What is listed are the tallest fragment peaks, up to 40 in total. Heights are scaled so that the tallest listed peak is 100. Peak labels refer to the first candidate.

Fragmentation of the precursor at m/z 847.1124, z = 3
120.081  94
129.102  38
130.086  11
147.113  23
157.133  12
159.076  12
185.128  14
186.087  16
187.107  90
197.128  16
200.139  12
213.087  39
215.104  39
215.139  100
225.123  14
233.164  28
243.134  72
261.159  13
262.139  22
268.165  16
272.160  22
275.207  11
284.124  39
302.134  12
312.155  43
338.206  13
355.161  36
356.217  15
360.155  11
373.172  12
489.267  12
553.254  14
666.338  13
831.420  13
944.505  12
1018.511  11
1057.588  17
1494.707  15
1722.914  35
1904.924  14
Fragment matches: 147.11 y1, 262.14 y2, 489.27 y4, 831.42 y7, 944.51 y8, 1057.59 y9, 1722.91 y15, 243.13 b2, 356.22 b3, 129.10 y1-H2O, 130.09 y1-NH3, 225.12 b2-H2O, 338.21 b3-H2O, 215.14 a2, 186.09 int(GQ), 233.16 int(LF-CO), 261.16 int(LF), 284.12 int(EPG), 355.16 int(QEP), 553.25 int(PGNFH), 666.34 int(PGNFHI), 120.08 Imm-F
Possible identities:
1. EILFGQEPGNFHIIILNDNLDK [highly likely, 90%]
Mods: none; Molecular formula: C116H179N29O35; Theoretical neutral mass: 2538.3118 Da; Share of listed intensity explained: 62%; Observed mass: 2538.315 Da; Order not fixed by the main ion series: E1-I2, F4-E7, P8-I13, L16-D18, N19-L20

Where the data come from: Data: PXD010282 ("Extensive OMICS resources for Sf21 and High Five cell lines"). Species listed for the study: Spodoptera frugiperda and Trichoplusia ni. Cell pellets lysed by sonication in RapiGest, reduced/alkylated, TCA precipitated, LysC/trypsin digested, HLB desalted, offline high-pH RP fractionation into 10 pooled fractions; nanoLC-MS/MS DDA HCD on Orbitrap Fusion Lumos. Sample details: strain: Sf21; material: cells; extract: tryptic peptides, high pH reversed-phase prefractionated; method: MaxQuant Andromeda peak list, HCD FTMS. Enzyme used for proteolysis: trypsin. Charge deconvolution was applied to those fragments whose charge was readable.